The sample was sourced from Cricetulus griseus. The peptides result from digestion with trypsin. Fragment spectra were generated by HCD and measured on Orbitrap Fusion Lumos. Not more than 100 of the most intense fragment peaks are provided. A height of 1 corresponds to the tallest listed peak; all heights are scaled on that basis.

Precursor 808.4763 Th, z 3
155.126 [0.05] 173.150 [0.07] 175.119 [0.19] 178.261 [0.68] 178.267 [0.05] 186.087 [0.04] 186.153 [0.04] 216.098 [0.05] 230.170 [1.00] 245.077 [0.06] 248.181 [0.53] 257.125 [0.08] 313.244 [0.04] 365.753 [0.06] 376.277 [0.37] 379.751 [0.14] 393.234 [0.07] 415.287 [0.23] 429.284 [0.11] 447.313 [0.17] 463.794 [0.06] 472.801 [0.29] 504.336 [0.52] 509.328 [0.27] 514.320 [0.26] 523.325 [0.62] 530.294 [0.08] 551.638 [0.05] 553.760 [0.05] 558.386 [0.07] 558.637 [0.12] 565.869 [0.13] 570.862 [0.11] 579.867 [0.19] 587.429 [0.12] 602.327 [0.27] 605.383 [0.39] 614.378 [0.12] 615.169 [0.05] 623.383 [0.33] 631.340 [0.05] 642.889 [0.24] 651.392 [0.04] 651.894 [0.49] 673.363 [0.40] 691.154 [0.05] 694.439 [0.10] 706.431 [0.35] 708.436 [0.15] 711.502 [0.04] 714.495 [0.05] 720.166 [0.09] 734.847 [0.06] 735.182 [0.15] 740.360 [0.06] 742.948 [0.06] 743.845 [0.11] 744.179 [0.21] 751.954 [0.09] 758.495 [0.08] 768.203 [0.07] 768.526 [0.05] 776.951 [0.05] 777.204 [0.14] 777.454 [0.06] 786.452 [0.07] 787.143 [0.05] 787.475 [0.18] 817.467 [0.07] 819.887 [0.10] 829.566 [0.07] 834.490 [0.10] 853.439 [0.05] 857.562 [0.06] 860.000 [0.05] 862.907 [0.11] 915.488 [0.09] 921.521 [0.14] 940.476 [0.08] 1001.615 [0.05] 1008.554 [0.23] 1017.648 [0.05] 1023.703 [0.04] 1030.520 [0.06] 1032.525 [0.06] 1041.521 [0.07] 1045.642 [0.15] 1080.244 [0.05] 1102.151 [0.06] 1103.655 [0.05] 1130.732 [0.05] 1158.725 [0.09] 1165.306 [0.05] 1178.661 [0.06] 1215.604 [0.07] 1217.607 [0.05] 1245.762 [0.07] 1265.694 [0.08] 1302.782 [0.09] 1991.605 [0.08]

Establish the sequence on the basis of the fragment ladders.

Since the precursor at m/z 808.4763 has charge 3+, its neutral mass is 2422.407 Da.

Here is the y series, read from the C-terminus and starting from water plus a proton (19.018):
y1 376.277: +357.259 = K(+229.16)
y2 447.313: +71.036 = A
y3 504.336: +57.023 = G
y4 605.383: +101.047 = T
y5 706.431: +101.048 = T
y6 834.490: +128.059 = Q
y7 921.521: +87.031 = S
y8 1008.554: +87.033 = S
y10 1178.661: +170.107 = a gap that could be A + V, or G + L/I
y11 1265.694: +87.033 = S
Difference between MH+ and the last y ion: 1157.72 = a stretch that the mass alone does not identify

From a start of one proton (1.007), the b ions read from the N-terminal end:
b1 587.429: +586.422 = K(+229.16) with the terminal +229.16
b3 758.495: +171.066 = a gap that could be G + N
b4 857.562: +99.067 = V
b6 1045.642: +188.080 = a gap that could be G + M, or S + T
b7 1158.725: +113.083 = L/I
b8 1245.762: +87.037 = S
b9 1302.782: +57.020 = G

b 1302.782 plus y 1008.554 differs from the neutral mass plus two protons by 113.09 = L/I

What the steps support is [+229.1629]-K[+229.1629][171.066]V[188.080]LSGLSSQTTGAK[+229.1629]; they leave the rest open. Any L could be I.

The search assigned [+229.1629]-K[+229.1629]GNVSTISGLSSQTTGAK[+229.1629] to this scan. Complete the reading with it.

Gap 171.066 -> GN (171.064)
Gap 188.080 -> ST (188.080)
Calculated mass 2422.400 Da; observed 2422.407 Da.

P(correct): 99%
Peak identities: y1 (376.277) | y2 (447.313) | y3 (504.336) | y4 (605.383) | y5 (706.431) | y6 (834.490) | y7 (921.521) | y8 (1008.554) | y10 (1178.661) | y11 (1265.694) | b1 (587.429) | b3 (758.495) | b3(2+) (379.751) | b4 (857.562) | b4(2+) (429.284) | b5(2+) (472.801) | b6 (1045.642) | b6(2+) (523.325) | b7 (1158.725) | b7(2+) (579.867) | b8 (1245.762) | b8(2+) (623.383) | b9 (1302.782) | b9(2+) (651.894) | b10(2+) (708.436) | b11(2+) (751.954) | y6-NH3 (817.467) | b5-H2O(2+) (463.794) | b6-H2O(2+) (514.320) | b7-H2O(2+) (570.862) | b8-H2O(2+) (614.378) | b9-H2O(2+) (642.889) | b11-H2O(2+) (742.948) | a4 (829.566) | a6 (1017.648) | a7 (1130.732) | internal SQ (216.098) | intact tag (230.170)